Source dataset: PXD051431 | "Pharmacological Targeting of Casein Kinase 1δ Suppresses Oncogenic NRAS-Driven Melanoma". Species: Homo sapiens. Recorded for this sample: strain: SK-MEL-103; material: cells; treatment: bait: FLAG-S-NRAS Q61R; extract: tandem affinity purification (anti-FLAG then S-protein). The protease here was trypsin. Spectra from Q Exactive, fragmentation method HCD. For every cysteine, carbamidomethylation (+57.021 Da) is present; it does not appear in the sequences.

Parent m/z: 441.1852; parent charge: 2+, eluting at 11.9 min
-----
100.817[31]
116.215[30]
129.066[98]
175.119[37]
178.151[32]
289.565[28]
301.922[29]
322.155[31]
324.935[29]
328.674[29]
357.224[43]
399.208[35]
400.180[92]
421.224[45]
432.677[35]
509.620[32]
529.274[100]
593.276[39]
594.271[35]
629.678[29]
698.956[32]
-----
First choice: QCGDVM(ox)R
Match confidence: high
Mods: oxidation on M6
Elemental formula: C32H56N12O13S2
Monoisotopic mass: 880.3531 Da
Mass error: +3.1 ppm
Backbone bonds with an ion: 4 of 6
Cleavage: one end was not made by the enzyme
Order taken from the database: Q1-C2, G3-D4
Fragment ions: 175.119 = y1, 322.155 = y2, 357.224 = y3-64, 421.224 = y3, 432.677 = precursor-17^2, 529.274 = y5-64, 593.276 = y5